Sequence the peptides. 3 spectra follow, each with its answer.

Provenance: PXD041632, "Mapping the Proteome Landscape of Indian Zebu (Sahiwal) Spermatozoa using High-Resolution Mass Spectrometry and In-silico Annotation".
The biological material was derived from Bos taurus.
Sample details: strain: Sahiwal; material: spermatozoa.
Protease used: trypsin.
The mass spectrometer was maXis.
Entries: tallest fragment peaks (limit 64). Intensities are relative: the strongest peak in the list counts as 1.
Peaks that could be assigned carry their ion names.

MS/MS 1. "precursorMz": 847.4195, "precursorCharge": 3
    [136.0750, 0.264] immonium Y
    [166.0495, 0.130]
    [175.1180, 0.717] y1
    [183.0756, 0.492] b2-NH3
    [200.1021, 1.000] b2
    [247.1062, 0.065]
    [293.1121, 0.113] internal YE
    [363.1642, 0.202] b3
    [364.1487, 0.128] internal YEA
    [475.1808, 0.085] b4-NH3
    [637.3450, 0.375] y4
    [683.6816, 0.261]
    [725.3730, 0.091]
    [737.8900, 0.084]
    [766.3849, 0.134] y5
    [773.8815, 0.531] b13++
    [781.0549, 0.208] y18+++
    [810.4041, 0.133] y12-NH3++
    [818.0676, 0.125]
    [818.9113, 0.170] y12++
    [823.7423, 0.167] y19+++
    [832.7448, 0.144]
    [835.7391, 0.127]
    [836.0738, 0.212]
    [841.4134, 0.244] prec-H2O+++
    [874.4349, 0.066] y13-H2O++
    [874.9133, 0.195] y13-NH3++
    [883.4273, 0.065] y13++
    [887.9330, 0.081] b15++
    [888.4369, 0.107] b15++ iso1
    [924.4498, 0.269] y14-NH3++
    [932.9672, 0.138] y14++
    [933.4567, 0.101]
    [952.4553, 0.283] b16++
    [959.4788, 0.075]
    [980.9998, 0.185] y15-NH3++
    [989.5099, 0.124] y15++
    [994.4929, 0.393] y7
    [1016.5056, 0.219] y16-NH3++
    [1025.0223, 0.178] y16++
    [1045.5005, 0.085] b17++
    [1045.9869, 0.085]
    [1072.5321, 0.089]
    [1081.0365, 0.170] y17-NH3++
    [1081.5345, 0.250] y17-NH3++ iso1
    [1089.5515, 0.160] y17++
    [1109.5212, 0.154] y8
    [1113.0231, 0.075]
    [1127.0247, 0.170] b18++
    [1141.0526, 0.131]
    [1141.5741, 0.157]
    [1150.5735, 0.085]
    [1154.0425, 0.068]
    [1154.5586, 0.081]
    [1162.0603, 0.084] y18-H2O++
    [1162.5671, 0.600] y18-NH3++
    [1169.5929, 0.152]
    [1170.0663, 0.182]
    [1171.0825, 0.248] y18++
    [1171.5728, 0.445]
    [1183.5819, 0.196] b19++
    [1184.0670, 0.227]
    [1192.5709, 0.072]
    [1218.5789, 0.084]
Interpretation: AQYEALVETNRRDVEEWYIR
Certainty: 0.99
Could also be: none close
Formula: C112H170N32O36

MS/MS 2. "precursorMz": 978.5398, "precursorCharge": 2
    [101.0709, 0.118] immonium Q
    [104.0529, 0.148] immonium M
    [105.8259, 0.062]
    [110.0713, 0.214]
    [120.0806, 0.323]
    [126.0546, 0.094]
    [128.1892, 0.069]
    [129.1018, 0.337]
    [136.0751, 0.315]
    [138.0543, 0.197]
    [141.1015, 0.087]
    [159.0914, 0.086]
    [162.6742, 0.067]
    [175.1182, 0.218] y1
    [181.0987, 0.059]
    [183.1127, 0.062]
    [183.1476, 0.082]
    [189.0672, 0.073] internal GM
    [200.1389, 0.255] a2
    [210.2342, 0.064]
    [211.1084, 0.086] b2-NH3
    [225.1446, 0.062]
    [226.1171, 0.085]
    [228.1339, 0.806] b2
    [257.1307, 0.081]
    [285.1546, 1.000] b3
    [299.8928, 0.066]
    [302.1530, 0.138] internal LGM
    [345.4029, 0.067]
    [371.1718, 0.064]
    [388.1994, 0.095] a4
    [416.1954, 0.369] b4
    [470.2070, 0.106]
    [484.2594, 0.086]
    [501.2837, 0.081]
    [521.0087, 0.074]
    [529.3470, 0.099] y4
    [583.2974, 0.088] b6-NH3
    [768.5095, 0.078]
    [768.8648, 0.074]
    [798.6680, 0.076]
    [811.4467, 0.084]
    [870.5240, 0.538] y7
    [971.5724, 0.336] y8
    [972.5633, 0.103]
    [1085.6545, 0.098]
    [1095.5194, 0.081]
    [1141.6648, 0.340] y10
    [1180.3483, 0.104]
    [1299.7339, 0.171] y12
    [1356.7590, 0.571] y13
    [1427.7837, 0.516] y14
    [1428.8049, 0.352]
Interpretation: NLGMIAGGTGITPMLQLIR
Certainty: 0.99
Could also be: none close
Formula: C85H150N24O24S2; Protein: NADH-cytochrome b5 reductase 1 (CYB5R1, Q3MHW9); Species: Bos taurus

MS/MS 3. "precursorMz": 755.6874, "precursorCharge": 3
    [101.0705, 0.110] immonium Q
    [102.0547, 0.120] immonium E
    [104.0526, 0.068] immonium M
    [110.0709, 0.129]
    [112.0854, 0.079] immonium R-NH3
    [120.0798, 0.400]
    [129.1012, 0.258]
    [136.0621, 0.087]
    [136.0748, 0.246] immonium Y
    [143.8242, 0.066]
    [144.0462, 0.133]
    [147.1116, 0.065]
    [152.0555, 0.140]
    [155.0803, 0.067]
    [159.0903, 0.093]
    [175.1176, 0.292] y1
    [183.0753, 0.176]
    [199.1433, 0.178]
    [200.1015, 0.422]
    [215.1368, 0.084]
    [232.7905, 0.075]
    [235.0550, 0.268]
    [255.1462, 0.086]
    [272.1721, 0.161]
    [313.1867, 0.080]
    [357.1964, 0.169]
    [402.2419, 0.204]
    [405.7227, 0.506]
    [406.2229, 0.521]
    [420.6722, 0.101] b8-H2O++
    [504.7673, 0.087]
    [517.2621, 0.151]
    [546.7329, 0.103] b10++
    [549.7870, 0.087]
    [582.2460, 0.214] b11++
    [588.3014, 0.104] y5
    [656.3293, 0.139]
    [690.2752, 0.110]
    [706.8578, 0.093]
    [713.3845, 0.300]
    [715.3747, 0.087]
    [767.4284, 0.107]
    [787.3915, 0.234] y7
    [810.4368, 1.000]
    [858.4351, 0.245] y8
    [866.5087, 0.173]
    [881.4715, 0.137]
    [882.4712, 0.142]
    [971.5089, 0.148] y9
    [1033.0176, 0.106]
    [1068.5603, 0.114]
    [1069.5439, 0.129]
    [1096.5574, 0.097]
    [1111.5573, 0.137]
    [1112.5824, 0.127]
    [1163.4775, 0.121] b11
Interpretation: ADRDESSPYAAMLAAQDVAQR
Certainty: 0.90
Could also be: none close
Formula: C93H149N29O35S